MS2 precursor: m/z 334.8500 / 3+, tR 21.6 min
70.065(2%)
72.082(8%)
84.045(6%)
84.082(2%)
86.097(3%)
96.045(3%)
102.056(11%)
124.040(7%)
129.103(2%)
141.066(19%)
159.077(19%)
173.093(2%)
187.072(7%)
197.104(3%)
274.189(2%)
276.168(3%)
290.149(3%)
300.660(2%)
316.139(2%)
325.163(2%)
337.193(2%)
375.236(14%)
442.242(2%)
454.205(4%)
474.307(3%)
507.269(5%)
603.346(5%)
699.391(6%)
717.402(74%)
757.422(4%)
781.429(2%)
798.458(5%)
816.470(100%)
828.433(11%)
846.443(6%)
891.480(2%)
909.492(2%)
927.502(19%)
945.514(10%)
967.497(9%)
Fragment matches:
  274.19 y2
  375.24 y3
  474.31 y4
  603.35 y5
  816.47 y7
  945.51 y8
  187.07 b2
  798.46 y7-18
  927.50 y8-18
  159.08 a2
  442.24 internal GREV
  72.08 immonium V
  84.05 immonium E-18
  102.06 immonium E
Best match: GEGREVTRV
Reliability: 0.99
Next best: none
Chemical formula: C40H71N15O15; Intensity explained: 54%; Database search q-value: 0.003; Measured neutral mass: 1001.528 Da

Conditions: Biological source: Homo sapiens. Take into account that no protease digestion was applied to these peptides. Acquisition was done on orbitrap.